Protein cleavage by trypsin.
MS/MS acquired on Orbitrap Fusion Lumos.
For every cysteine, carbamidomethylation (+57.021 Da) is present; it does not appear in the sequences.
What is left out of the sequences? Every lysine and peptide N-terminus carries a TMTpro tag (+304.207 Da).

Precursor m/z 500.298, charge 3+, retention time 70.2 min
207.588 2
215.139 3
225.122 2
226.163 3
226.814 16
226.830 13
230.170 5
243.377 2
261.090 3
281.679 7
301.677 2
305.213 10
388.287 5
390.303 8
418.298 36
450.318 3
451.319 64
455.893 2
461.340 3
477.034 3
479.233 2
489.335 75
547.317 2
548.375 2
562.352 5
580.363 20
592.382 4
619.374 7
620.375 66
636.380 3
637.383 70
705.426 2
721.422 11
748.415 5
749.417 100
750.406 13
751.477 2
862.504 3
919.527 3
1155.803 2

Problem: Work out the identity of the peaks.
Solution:
451.32 → y1 +K
226.16 → y1 2+
580.36 → y2 +E
637.38 → y3 +G
418.30 → b1 +L
489.34 → b2 +A
620.38 → b3 +M
749.42 → b4 +E
862.50 → b5 +L
919.53 → b6 +G
562.35 → y2-H2O
281.68 → y2-H2O 2+
619.37 → y3-H2O
390.30 → a1
461.34 → a2
592.38 → a3
721.42 → a4
261.09 → internal ME
305.21 → cleaved tag

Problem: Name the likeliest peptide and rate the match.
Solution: LAMELGEK, 99%

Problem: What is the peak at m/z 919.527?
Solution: For m/z 919.527, the assignment is b6: the first 6 residues (LAMELG), charge 1+.

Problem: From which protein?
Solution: Lipoprotein (Bd1037, Q6MP30), residues 29 to 36.

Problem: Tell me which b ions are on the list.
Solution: b1, b2, b3, b4, b5 and b6.

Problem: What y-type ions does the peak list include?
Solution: y1, y2 and y3.